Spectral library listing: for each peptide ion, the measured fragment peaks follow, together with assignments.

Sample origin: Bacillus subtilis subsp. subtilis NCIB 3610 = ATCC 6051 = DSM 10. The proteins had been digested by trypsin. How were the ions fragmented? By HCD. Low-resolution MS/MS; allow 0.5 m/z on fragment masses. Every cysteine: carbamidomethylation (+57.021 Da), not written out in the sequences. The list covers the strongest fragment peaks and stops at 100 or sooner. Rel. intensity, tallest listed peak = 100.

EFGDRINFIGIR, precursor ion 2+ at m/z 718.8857
203.08 10
211.09 14
213.18 10
219.12 24
221.06 11
222.10 9
226.16 9
227.13 11
228.07 14
231.11 30
233.14 11
234.10 10
247.13 12
249.13 45 a2+
255.06 11
256.12 12
258.13 14
259.19 21
261.11 10
268.32 11
271.21 14
277.10 12 b2+
284.09 10
288.16 18 y2+
294.16 9
312.07 17
314.16 13
316.17 9 b3-H2O+
318.22 10
328.23 29
329.09 11
345.18 38 y3+
357.14 9
358.16 9
359.13 11
369.06 12
385.10 13
389.17 9
417.09 9
429.10 10
441.13 14
442.22 11
445.05 9
448.39 10
458.22 28 y4+
459.24 13
460.15 15
486.22 20
487.88 9
494.87 100 y8++
505.37 10
545.00 10
548.17 14
552.32 10
570.16 11
573.19 10
582.23 9
587.08 11
588.24 19 b5-NH3+ or y5-NH3+
589.33 10
605.34 27 y5+
606.31 10 y5+ M+1
628.19 9
646.21 20
654.54 92 y11++
662.40 16
673.18 9
674.32 10
675.30 9
690.36 9
701.23 22 b6-NH3+
702.23 25
709.75 79 precursor-H2O++
710.45 83
730.24 14
731.38 13
737.79 9
768.38 10
775.17 10
832.28 37 b7+
833.28 24 b7+ M+1
862.29 19
874.33 9
882.41 9
927.43 9
951.47 16
962.62 9
971.41 13
979.23 13
980.43 10
993.41 13
1064.47 11
1088.16 9
1092.56 10 b9+
1113.53 10
1143.55 26 y10-NH3+
1144.47 11 y10-NH3+ M+1
1149.43 22 b10+
1150.79 9
1181.58 11
Conf.: high, 99%

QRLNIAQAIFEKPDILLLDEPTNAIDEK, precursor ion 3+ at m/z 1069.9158
213.21 55
227.10 14
240.16 69
241.07 15
258.13 57
268.21 15
272.02 14
276.14 57 y2+
277.10 29
298.08 18
313.15 24 b5++
326.15 71
327.20 20
341.06 14
357.19 14
384.20 42
385.12 14
387.07 16
391.24 70 y3+
405.28 18
411.09 15
412.40 20
413.11 14
413.86 16
439.26 44
440.42 35
448.62 67
454.19 17
470.19 16
495.20 18 b4-NH3+
497.13 21
504.16 36 y4+
505.17 20
512.25 16 b4+
524.15 15
552.29 27
553.22 19
567.31 21
568.23 15
575.14 34 y5+
597.28 23 a5+
612.02 36
613.16 19
625.29 28 b5+
626.18 18
665.32 15
680.43 20
689.11 19
696.23 36
697.29 27
755.87 19
804.33 21
807.39 14 b7-NH3+
813.52 50
824.39 47 b7+
825.31 32 b7+ M+1
843.31 27
844.55 24
855.72 16
860.54 13 b15-H2O++
867.51 22 a8+
869.80 36 b15++
887.40 100 y8+
888.43 55 y8+ M+1
889.48 17
895.37 58 b8+
896.48 51
902.55 28
903.93 14
912.64 17
926.15 24 b16++
927.22 21
957.31 15
962.80 14 y17++
969.17 30
974.61 23
980.41 27
981.42 52
982.74 17 b17++
983.78 18
991.63 24
998.38 14 y9-H2O+
1008.40 64
1009.43 98
1010.61 34
1016.30 24 y9+
1017.28 30
1018.33 16
1053.50 38
1064.64 51
1097.35 45
1128.49 17
1131.44 49 y10+
1132.41 46
1133.41 19
1155.62 51 b10+
1156.64 48
1157.76 25
1161.88 53
1168.66 14
Conf.: high, 99%

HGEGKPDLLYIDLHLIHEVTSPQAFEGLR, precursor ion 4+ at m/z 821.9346
211.18 15
213.16 7
226.12 9
227.08 7
249.11 7
251.16 7
267.15 8
286.10 10
294.12 9
312.18 47
313.15 9
324.18 14 b3+
326.17 6
345.16 11 y3+
346.17 6
357.19 6
361.19 10 b7++
366.12 8
381.20 9 b4+
385.24 7
395.50 8
397.30 8
399.24 10
403.56 8
409.04 8
417.80 24 b8++
425.28 17
451.31 11
459.27 21 y8++
460.37 35
466.06 7
474.54 26
476.77 8
479.18 6
482.17 6
509.21 13 b5+
530.59 13
541.84 14
542.89 7
555.63 8
567.47 7
568.55 6
580.26 11
581.29 6
592.18 8
596.39 7
598.69 6
602.55 6
612.61 7
621.28 8 y5+
622.27 7
642.17 10
667.55 8
670.04 14 b12++
671.45 25
685.34 9
692.24 15 y6+
693.23 9
694.71 63 b18+++
718.60 11
721.23 6 b7+
727.36 18
735.76 9
736.73 7
751.23 15
755.58 23
788.84 14
794.59 8
795.53 9
804.21 7
807.31 20
813.19 8
816.56 10
818.12 7
829.17 15
851.39 9 b15++
852.25 9
878.52 14
908.67 26
917.37 39 y8+
918.33 24 y8+ M+1
919.25 8
936.08 12
970.34 25
971.43 11
978.00 7
992.77 11
1004.24 13 y9+
1005.45 12
1012.50 8
1021.35 100
1032.03 12
1071.48 6
1077.90 84
1088.64 10
1105.46 18 y10+
1106.47 16 y10+ M+1
1133.47 27
1134.56 55
1170.19 21
Conf.: high, 99%

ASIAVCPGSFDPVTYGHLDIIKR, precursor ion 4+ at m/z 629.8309
202.13 36
203.12 12
215.16 16
217.10 10
227.15 20
228.12 12
235.02 19
243.16 10
254.07 30 b3-H2O+
255.06 10
263.04 18
272.13 34 b3+
298.12 93
299.16 14
315.17 58
316.20 53
325.00 10
328.17 10
329.23 11
331.15 10
341.10 14
343.14 26 b4+
357.16 10
367.18 12
368.17 11
371.18 15
384.12 11
385.22 27
386.15 18
388.14 12
398.16 10
401.25 17
402.21 11
403.14 12
411.26 16
416.14 22 y3+
424.20 12 b5-H2O+
428.21 21
429.21 32
442.18 19 b5+
455.16 10
463.19 10
464.11 14
471.65 48 y12+++
476.58 20
481.11 24
482.15 26
483.23 13
486.08 11
487.97 16
498.18 10
499.21 45
500.15 18
504.20 28
513.32 11
515.21 12
516.21 14
517.13 21
529.31 19 y4+
530.35 10
531.21 11
549.04 11
557.37 11
558.21 12
559.18 11
567.15 19
568.26 12
576.21 11
577.23 22
584.24 13 b6-H2O+
585.22 14
594.18 54
595.26 35
602.27 23 b6+
608.56 50 y10++
612.20 68
613.13 43
620.92 11
633.26 20
639.37 30
644.30 14 y5+
657.44 15
658.29 13
664.12 13
692.49 13
706.75 100 y12++
757.53 11 y6+
764.36 18
828.31 12
829.42 19
830.48 17
835.29 12
849.31 10
909.59 11 y16++
942.40 13
943.33 21
951.56 12 y8+
958.31 34 y17++
996.47 11
1056.60 13
Conf.: high, 99%